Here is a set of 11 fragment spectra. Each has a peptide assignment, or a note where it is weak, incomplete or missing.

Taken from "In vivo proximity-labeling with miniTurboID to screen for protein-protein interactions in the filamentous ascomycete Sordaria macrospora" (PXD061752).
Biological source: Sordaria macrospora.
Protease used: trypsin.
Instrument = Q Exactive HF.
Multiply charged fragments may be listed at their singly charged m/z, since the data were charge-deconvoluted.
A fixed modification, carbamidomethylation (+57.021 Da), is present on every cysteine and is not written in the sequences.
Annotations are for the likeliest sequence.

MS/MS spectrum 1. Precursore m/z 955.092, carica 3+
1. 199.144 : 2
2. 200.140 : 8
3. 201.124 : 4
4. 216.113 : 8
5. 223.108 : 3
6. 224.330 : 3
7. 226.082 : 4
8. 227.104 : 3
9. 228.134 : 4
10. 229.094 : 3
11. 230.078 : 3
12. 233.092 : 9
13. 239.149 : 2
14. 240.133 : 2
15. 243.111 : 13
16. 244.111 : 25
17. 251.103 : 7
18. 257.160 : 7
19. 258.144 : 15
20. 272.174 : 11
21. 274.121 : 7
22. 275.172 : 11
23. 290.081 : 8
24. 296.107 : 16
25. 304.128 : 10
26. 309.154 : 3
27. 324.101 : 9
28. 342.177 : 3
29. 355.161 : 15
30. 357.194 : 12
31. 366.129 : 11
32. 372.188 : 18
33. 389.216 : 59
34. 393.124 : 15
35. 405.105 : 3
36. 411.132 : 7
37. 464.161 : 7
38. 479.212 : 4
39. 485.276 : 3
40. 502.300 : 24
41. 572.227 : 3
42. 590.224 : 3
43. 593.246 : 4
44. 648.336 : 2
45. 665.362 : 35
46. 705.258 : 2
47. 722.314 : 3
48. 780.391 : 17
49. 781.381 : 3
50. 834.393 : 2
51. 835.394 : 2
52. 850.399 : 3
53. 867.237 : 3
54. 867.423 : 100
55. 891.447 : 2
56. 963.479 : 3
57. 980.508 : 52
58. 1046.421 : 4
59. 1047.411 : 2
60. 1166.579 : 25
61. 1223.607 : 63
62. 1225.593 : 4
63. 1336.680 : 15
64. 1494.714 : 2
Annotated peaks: {"275.17": "y2 +QK", "389.22": "y3 +N", "502.30": "y4 +L", "665.36": "y5 +Y", "780.39": "y6 +D", "867.42": "y7 +S", "980.51": "y8 +I", "1166.58": "y9 +W", "1223.61": "y10 +G", "1336.68": "y11 +L", "590.22": "b5", "705.26": "b6 +D", "1046.42": "b9 +NNL", "257.16": "y2-18", "258.14": "y2-17", "372.19": "y3-17", "485.28": "y4-17", "648.34": "y5-17", "850.40": "y7-17", "963.48": "y8-17", "229.09": "b4-18(2+)", "200.14": "internal NL-28", "201.12": "internal IS", "216.11": "internal GW-28", "223.11": "internal YS-28", "228.13": "internal NL", "230.08": "internal DN", "233.09": "internal YS-18", "243.11": "internal NQ", "244.11": "internal GW", "251.10": "internal YS", "274.12": "internal LC", "290.08": "internal CE", "296.11": "internal CY-28", "324.10": "internal CY", "342.18": "internal NNL", "357.19": "internal LGW", "366.13": "internal SDY", "393.12": "internal CYS-18", "405.11": "internal CED", "411.13": "internal CYS", "479.21": "internal ISDY"}
Suggested sequence: GKCEDDNNLCYSALGWISDYLNQK
Confidence: 0.99
Bonds covered: 13 of 23 | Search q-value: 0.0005

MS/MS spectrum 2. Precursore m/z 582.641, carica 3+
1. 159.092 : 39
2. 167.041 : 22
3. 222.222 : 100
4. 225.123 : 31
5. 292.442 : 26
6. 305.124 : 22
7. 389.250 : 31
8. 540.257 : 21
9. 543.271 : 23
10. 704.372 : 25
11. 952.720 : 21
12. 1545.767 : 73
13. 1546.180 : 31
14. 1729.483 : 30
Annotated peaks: {"389.25": "y3 +ITR", "704.37": "y5 +WE", "543.27": "b5", "225.12": "b2-18", "159.09": "imm. W"}
Suggested sequence: (ac)-SLSNVSADLIWEITR
Confidence: 0.60
Could also be: something else, probability 0.40

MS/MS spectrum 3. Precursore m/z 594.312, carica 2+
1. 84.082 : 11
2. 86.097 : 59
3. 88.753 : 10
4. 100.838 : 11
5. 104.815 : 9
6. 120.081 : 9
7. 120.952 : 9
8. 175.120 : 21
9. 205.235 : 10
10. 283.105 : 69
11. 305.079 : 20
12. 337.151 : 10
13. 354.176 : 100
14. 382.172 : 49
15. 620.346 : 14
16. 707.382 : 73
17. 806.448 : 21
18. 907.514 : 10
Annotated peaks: {"175.12": "y1 +R", "620.35": "y6", "707.38": "y7 +S", "806.45": "y8 +V", "283.11": "b3 +(pyro)-QGN", "382.17": "b4 +V", "354.18": "a4", "86.10": "imm. L/I", "120.08": "imm. F"}
Suggested sequence: (pyro)-QGNVVSGGALFR
Confidence: 0.90
Bonds covered: 5 of 11 | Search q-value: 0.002

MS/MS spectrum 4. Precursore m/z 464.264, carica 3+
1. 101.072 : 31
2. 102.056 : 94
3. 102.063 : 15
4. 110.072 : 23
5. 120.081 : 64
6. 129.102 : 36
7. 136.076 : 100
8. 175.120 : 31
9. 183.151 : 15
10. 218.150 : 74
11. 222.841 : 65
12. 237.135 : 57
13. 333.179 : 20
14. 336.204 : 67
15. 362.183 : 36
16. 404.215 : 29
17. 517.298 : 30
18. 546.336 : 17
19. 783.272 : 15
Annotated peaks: {"218.15": "y2 +AK", "333.18": "y3 +D", "404.22": "y4 +A", "517.30": "y5 +L", "237.14": "b2 +VH", "336.20": "b3 +V", "546.34": "b5 +PL", "129.10": "y1-18", "101.07": "imm. Q", "102.06": "imm. E", "110.07": "imm. H"}
Suggested sequence: VHVPLEQALADAK
Confidence: 0.90
Bonds covered: 7 of 12 | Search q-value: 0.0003

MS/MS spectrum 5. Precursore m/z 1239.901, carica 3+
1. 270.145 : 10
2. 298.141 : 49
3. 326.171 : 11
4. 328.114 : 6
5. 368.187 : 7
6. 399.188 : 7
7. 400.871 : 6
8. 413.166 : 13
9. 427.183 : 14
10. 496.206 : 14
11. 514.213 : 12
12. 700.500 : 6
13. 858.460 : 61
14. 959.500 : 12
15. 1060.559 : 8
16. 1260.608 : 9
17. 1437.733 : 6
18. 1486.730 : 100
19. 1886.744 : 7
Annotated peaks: {"858.46": "y8", "959.50": "y9 +T", "1060.56": "y10 +T", "1260.61": "y12 +AE", "1486.73": "y14 +PE", "270.15": "internal ATP", "298.14": "internal PAE", "326.17": "internal PVE", "399.19": "internal EATP", "413.17": "internal PAED", "427.18": "internal PEAE", "514.21": "internal PAEDT"}
Suggested sequence: ESTSPVETEEEATPAEDTVSAAPEAETTPEAEATLK
Confidence: 0.60
Could also be: something else, probability 0.40

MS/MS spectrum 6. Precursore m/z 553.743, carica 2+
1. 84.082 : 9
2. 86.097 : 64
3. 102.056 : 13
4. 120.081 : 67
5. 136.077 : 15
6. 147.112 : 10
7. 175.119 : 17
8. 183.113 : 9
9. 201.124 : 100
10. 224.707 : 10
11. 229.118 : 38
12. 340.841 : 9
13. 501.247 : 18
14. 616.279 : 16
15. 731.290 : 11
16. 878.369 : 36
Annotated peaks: {"175.12": "y1 +R", "501.25": "y3 +YY", "616.28": "y4 +D", "731.29": "y5 +D", "878.37": "y6 +F", "229.12": "b2 +VE", "201.12": "a2", "102.06": "imm. E", "120.08": "imm. F", "136.08": "imm. Y"}
Suggested sequence: VEFDDYYR
Confidence: 0.99
Bonds covered: 5 of 7 | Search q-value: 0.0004

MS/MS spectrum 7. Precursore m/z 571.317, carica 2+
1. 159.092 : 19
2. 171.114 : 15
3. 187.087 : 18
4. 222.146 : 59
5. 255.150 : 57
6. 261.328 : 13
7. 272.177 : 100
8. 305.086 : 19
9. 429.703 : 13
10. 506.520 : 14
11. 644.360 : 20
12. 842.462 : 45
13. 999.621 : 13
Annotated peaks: {"644.36": "y6", "842.46": "y8 +PT", "272.18": "a2", "159.09": "imm. W"}
Suggested sequence: WLPTSPEALK
Confidence: 0.60
Could also be: something else, probability 0.40

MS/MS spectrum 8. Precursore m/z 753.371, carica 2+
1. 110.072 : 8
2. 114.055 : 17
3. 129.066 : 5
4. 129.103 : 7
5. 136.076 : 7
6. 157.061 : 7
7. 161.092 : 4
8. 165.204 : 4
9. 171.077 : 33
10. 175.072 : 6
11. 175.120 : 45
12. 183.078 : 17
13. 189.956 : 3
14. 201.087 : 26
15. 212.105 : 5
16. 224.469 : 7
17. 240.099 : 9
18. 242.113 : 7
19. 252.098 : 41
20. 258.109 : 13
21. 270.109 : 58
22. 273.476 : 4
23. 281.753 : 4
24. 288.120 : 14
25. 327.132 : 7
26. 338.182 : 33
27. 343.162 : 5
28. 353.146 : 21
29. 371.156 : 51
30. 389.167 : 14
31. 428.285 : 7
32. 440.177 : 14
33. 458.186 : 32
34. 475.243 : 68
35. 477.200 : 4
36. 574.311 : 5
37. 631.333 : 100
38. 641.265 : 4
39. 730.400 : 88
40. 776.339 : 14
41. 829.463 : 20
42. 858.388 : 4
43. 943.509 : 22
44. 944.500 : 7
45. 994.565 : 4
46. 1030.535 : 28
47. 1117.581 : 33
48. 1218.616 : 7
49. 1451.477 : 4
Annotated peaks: {"175.12": "y1 +R", "338.18": "y2 +Y", "475.24": "y3 +H", "574.31": "y4 +V", "631.33": "y5 +G", "730.40": "y6 +V", "829.46": "y7 +V", "943.51": "y8 +N", "1030.54": "y9 +S", "1117.58": "y10 +S", "1218.62": "y11 +T", "114.06": "b1 +(ac)-A", "201.09": "b2 +S", "288.12": "b3 +S", "389.17": "b4 +T", "776.34": "b8", "183.08": "b2-18", "270.11": "b3-18", "371.16": "b4-18", "458.19": "b5-18", "858.39": "b9-17", "157.06": "internal SS-18", "175.07": "internal SS", "110.07": "imm. H", "136.08": "imm. Y"}
Suggested sequence: (ac)-ASSTSSNVVGVHYR
Confidence: 0.99
Bonds covered: 13 of 13 | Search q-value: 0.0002

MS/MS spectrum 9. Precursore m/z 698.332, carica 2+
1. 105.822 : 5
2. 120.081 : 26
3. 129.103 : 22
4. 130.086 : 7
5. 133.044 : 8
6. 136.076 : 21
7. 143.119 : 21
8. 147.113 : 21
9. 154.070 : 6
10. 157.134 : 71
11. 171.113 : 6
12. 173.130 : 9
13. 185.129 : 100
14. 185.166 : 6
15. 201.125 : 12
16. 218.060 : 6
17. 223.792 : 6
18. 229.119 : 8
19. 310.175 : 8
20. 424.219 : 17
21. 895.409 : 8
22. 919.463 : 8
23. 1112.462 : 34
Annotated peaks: {"147.11": "y1 +K", "310.18": "y2 +Y", "424.22": "y3 +N", "895.41": "y8", "1112.46": "y10 +GC", "185.13": "b2 +IA", "129.10": "y1-18", "130.09": "y1-17", "157.13": "a2", "143.12": "internal AV-28", "171.11": "internal AV", "218.06": "internal GC", "133.04": "imm. C(cam)", "136.08": "imm. Y"}
Suggested sequence: IAVGCDDAGINYK
Confidence: 0.99
Bonds covered: 6 of 12 | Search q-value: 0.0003

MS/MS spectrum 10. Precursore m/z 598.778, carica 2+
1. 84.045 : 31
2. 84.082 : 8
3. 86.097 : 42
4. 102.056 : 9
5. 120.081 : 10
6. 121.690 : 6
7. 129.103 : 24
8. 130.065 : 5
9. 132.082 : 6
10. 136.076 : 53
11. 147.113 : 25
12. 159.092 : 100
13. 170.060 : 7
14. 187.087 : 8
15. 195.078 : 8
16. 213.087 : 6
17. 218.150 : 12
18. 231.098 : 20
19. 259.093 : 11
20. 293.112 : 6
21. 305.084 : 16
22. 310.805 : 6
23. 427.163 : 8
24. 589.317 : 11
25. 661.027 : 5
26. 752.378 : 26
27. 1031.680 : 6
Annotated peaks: {"147.11": "y1 +K", "218.15": "y2 +A", "589.32": "y5 +EEI", "752.38": "y6 +Y", "259.09": "b2 +EE", "129.10": "y1-18", "427.16": "b3-18", "102.06": "a1", "231.10": "a2", "293.11": "internal YE", "84.05": "imm. E-18", "84.08": "imm. K-17", "86.10": "imm. L/I", "136.08": "imm. Y", "159.09": "imm. W"}
Suggested sequence: EEWYEEIAK
Confidence: 0.99
Bonds covered: 5 of 8 | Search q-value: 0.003

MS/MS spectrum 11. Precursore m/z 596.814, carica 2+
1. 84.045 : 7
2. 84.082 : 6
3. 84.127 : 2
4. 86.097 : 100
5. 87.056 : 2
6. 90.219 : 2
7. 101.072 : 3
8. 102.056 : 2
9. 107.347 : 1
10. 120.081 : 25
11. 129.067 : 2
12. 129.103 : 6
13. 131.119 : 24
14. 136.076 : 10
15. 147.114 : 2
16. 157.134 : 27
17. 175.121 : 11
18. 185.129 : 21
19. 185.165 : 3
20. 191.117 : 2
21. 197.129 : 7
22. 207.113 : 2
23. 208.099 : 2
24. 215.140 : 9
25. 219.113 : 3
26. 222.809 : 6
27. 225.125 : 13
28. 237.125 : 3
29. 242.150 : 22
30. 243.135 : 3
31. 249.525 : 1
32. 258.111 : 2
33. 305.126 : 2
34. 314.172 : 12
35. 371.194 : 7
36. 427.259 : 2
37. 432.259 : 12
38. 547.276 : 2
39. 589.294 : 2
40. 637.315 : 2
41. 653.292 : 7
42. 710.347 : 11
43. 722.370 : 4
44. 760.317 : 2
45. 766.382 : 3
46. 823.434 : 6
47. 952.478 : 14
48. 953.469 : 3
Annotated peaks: {"147.11": "y1 +K", "653.29": "y7", "766.38": "y8 +L", "185.13": "b2 +AI", "314.17": "b3 +E", "427.26": "b4 +I", "129.10": "y1-18", "589.29": "y7-64", "157.13": "a2", "215.14": "internal IE-28", "225.13": "internal IE-18", "243.14": "internal IE", "84.05": "imm. E-18", "84.08": "imm. K-17", "86.10": "imm. L/I", "102.06": "imm. E"}
Suggested sequence: AIEILGGTM(ox)GSK
Confidence: 0.90
Bonds covered: 5 of 11 | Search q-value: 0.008